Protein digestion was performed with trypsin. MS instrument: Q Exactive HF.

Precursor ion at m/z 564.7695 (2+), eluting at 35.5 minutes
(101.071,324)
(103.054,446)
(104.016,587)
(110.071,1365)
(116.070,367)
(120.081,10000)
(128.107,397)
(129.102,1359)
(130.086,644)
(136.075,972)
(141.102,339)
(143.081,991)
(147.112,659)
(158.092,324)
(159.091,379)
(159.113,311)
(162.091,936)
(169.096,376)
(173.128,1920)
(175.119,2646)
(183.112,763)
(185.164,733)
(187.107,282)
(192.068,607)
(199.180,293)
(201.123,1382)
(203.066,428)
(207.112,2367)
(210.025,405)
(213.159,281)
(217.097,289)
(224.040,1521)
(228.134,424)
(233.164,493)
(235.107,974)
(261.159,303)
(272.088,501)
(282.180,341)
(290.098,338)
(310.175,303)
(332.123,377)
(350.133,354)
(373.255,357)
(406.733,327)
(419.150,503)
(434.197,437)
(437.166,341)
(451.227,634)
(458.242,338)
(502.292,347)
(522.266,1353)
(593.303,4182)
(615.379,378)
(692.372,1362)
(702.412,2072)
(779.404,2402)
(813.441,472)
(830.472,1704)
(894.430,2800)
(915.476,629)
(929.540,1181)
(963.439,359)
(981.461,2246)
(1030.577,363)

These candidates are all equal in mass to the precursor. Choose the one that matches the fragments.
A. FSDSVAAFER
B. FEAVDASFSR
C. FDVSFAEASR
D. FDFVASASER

Candidate A. Count the b and y ions that match: 11 for A, 2 for B, 2 for C and 2 for D.

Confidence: 99%
Fragment assignments: Imm-F = 120.081, int AA = 143.081, y1-NH3 = 158.092, int SV-CO = 159.113, int SV-H2O = 169.096, y1 = 175.119, int SV = 187.107, int SD = 203.066, a2 = 207.112, b2-H2O = 217.097, b2 = 235.107, int SDS-H2O = 272.088, int SDS = 290.098, b3-H2O = 332.123, b3 = 350.133, b4 = 437.166, y3 = 451.227, y4 = 522.266, y5 = 593.303, y6 = 692.372, y7 = 779.404, y8 = 894.430, y9 = 981.461
Apparently also in the isolation window: VTVQSLEVVR (2+), giving b2 = 201.123, y3 = 373.255, y5 = 615.379, y6 = 702.412, y7 = 830.472, y8 = 929.540